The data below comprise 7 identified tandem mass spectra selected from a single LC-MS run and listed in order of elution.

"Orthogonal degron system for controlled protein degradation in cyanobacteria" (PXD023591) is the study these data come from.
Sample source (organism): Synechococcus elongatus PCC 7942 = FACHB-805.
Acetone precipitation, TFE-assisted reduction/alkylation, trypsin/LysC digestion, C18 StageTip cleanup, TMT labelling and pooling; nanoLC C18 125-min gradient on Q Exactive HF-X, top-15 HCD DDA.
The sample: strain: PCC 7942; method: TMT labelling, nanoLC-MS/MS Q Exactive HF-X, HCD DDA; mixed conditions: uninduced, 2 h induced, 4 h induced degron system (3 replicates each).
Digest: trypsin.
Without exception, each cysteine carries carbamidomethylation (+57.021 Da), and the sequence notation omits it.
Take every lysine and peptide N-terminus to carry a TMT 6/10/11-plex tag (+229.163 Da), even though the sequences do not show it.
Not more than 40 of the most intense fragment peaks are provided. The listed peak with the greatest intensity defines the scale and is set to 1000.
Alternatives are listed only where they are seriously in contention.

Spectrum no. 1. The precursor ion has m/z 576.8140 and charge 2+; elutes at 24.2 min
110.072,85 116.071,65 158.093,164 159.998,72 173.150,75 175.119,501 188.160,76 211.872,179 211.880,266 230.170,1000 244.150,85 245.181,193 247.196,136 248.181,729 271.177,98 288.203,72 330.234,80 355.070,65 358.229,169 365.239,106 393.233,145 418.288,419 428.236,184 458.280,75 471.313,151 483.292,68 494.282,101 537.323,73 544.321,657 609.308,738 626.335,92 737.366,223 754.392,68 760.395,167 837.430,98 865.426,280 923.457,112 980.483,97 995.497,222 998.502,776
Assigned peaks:
175.119: y1
288.203: y2
544.321: y4
760.395: y6
393.233: b1
494.282: b2
609.308: b3
737.366: b4
865.426: b5
158.093: y1-17
271.177: y2-17
365.239: a1
837.430: a5
230.170: whole tag
First choice: YTDQQLR (very high)
Chemical formula: C47[13C]4H82N13[15N]O16; Calculated mass: 1151.6138 Da; Mass error: -0.3 ppm; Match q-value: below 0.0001

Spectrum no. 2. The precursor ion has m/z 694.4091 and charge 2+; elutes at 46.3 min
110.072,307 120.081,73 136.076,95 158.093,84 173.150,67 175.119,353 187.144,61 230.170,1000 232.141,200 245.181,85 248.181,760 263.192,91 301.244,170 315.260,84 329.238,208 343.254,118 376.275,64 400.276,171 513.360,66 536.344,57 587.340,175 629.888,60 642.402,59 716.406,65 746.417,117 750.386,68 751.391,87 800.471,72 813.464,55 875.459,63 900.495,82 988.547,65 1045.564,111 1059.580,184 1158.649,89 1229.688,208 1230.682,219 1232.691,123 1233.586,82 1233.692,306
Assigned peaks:
175.119: y1
746.417: y7
875.459: y8
988.547: y9
1059.580: y10
329.238: b1
400.276: b2
513.360: b3
642.402: b4
813.464: b6
900.495: b7
158.093: y1-17
301.244: a1
230.170: whole tag
First choice: VAIEGNSVTIR (very high)
Chemical formula: C57[13C]4H107N16[15N]O19; Calculated mass: 1386.8034 Da; Mass error: +0.2 ppm; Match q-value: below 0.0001

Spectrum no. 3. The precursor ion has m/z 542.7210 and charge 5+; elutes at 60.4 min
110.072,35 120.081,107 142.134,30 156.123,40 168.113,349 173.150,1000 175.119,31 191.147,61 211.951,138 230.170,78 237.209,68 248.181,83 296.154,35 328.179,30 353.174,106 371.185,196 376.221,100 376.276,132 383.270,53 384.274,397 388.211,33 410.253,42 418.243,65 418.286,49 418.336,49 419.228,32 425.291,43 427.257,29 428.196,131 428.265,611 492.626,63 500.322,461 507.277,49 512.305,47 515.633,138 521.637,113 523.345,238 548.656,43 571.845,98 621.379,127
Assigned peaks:
376.276: y1
523.345: y2
571.845: b6^2+
621.379: b7^2+
492.626: b9^3+
521.637: b10^3+
110.072: Imm-H
120.081: Imm-F
230.170: whole tag
First choice: KPTEVEVPHSVLPDTVFK (high)
Chemical formula: C117[13C]12H208N25[15N]3O34; Calculated mass: 2708.5721 Da; Mass error: -1.3 ppm; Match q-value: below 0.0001; From protein: Cytochrome f (petA, Q31NV8); Residues: 70-87

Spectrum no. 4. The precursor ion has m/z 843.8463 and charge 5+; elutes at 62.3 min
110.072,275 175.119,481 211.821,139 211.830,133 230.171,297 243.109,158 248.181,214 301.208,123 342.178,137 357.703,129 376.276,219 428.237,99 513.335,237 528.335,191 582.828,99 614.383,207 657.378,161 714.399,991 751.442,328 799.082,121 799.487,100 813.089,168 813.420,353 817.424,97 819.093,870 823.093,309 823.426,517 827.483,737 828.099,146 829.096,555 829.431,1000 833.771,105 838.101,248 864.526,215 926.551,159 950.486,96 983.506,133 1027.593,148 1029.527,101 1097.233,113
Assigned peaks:
376.276: y1
513.335: y2
614.383: y3
751.442: y4
864.526: y5
1027.593: y6
582.828: y7^2+
950.486: y22^3+
983.506: y23^3+
1097.233: y27^3+
301.208: b1
528.335: b4
657.378: b5
714.399: b6
827.483: b7
926.551: b8
799.487: a7
243.109: int GGQ
342.178: int VGGQ
110.072: Imm-H
230.171: whole tag
First choice: AVGAEGLVGGQVVDLQSEGRDDVNLETLHYIHTHK (high)
Chemical formula: C178[13C]8H298N50[15N]2O59; Calculated mass: 4214.2126 Da; Mass error: -4.1 ppm; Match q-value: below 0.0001; From protein: dimethylallyltranstransferase (Synpcc7942_0776, Q31Q61); Residues: 153-187

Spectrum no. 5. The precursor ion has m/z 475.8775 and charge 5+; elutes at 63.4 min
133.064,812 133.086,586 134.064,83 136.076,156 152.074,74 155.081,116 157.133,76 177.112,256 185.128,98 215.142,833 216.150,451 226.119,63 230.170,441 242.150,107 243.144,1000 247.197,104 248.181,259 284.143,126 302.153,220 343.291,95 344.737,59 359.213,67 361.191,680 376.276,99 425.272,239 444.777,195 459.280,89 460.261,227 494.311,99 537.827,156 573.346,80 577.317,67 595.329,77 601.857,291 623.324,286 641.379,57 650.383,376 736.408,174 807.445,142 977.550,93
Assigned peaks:
376.276: y1
344.737: y4^2+
444.777: y6^2+
494.311: y7^2+
537.827: y8^2+
573.346: y9^2+
601.857: y10^2+
650.383: y11^2+
359.213: b1
460.261: b2
623.324: b3
736.408: b4
807.445: b5
977.550: b7
641.379: y11-18^2+
595.329: a3
226.119: int PGA
242.150: int ALG
136.076: Imm-Y
230.170: whole tag
First choice: ETYLALGVPGASVAEGVRK (very high)
Chemical formula: C101[13C]8H181N25[15N]2O31; Calculated mass: 2374.3626 Da; Mass error: -4.8 ppm; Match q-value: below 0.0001

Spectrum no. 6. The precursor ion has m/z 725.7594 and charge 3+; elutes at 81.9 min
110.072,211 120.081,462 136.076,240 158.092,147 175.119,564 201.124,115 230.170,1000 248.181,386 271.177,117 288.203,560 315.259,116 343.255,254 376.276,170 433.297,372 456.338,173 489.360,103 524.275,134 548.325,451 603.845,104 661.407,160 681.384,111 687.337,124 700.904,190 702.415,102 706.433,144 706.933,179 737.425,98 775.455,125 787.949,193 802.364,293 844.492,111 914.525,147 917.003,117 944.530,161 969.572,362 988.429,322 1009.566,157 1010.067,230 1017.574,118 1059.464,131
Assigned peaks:
175.119: y1
288.203: y2
702.415: y6
969.572: y9
700.904: y12^2+
917.003: y16^2+
343.255: b1
456.338: b2
775.455: b5
603.845: b8^2+
737.425: b11^2+
787.949: b12^2+
844.492: b13^2+
944.530: b15^2+
158.092: y1-17
271.177: y2-17
914.525: b6-17
315.259: a1
120.081: Imm-F
230.170: whole tag
First choice: LIFGDRFQPGLTLAELR (very high)
Chemical formula: C98[13C]4H164N25[15N]O26; Calculated mass: 2174.2415 Da; Mass error: +6.8 ppm; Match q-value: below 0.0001; From protein: EVE domain-containing protein (Synpcc7942_0953, Q31PN6); Residues: 99-115

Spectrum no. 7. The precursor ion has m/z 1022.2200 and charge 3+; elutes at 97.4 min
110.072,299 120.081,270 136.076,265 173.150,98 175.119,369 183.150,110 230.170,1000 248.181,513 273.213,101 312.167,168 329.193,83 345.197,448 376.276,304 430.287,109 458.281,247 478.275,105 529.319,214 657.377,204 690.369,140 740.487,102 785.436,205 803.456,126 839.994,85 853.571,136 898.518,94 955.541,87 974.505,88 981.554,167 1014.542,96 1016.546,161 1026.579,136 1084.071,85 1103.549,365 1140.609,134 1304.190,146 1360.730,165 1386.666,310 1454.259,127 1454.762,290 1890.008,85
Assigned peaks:
175.119: y1
329.193: y3
974.505: y10
1103.549: y11
1386.666: y14
1084.071: y22^2+
1140.609: y23^2+
1304.190: y26^2+
1360.730: y27^2+
345.197: b1
458.281: b2
529.319: b3
657.377: b4
785.436: b5
898.518: b6
955.541: b7
1026.579: b8
839.994: b14^2+
981.554: b17^2+
312.167: y3-17
430.287: a2
1016.546: precursor-17^3+
120.081: Imm-F
230.170: whole tag
First choice: DIAQQLGAIAQALRPADESLGFGPSPGR (high)
Chemical formula: C131[13C]4H219N38[15N]O42; Calculated mass: 3063.6304 Da; Mass error: +2.5 ppm; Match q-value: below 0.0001